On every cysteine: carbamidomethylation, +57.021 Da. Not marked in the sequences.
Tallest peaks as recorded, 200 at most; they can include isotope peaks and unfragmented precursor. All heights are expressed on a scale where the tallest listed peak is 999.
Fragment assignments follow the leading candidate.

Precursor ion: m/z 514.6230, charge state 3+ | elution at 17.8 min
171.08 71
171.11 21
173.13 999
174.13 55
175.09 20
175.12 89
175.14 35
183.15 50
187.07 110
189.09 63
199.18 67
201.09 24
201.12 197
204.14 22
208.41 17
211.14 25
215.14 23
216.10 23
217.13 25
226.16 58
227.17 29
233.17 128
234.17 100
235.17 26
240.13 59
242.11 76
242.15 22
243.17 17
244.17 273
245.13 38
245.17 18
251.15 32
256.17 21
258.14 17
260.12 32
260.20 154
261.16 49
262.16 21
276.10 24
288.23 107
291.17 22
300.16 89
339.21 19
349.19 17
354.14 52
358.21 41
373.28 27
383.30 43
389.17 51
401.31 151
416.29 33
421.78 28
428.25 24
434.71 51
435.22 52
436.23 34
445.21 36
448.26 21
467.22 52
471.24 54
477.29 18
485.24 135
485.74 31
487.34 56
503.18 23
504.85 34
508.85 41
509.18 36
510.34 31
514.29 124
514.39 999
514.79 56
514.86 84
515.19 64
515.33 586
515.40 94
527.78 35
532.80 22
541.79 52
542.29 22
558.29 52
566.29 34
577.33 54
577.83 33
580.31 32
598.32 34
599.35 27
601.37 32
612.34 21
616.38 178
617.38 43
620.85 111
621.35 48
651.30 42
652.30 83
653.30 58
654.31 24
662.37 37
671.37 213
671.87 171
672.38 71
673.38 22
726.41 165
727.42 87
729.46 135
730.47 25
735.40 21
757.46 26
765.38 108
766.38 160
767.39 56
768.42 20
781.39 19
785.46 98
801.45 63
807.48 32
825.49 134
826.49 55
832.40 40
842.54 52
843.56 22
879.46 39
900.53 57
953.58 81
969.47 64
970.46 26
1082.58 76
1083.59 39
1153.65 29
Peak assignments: 260.20 y2 +LK | 373.28 y3 +I | 510.34 y4 +H | 726.41 y6 +SE | 825.49 y7 +V | 953.58 y8 +K | 477.29 y8++ | 1153.65 y10 +AE | 577.33 y10++ | 620.85 y11++ +S | 671.37 y12++ +T | 201.12 b2 +SL | 243.17 y2-NH3 | 807.48 y7-H2O | 612.34 y11-NH3++ | 662.37 y12-H2O++ | 173.13 a2 | 242.11 TSA-H2O internal | 260.12 TSA internal | 354.14 SEH internal | 389.17 TSAE internal | 428.25 AEKV internal | 467.22 SEHI internal | 174.13 a2 isotope | 577.83 y10++ isotope | 621.35 y11++ isotope | 671.87 y12++ isotope | 672.38 y12++ 2nd isotope | 727.42 y6 isotope | 826.49 y7 isotope
Hits:
#1 SLTSAEKVSEHILK: 0.99
Modified residues: none; Monoisotopic mass: 1540.8461 Da; Error: +0.7 ppm; Intensity explained: 32%; Bond coverage: 9 of 13; From protein: A-kinase anchor protein 4 (AKAP4, A0A8U0MUB6); Precursor neutral mass: 1540.847 Da; Order not shown by the fragments: S1-L2, A5-E6, S9-E10, L13-K14

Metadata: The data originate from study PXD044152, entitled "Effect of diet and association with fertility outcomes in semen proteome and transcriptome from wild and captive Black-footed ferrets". The sample derives from Mustela nigripes. Semen from wild and captive black-footed ferrets kept on different diets (wild prairie dog diet, control horsemeat diet, vitamin E supplemented diet, carcass diet) was profiled by proteomics and transcriptomics to explore links between diet, captivity and fertility. For proteomics, semen from animals of the same diet group was pooled because protein amounts were small. Conditions of this sample: material: semen (pooled by diet group); method: C18 nanoLC 60 min, Orbitrap Exploris 480, data-dependent acquisition. Protein digestion was performed with trypsin.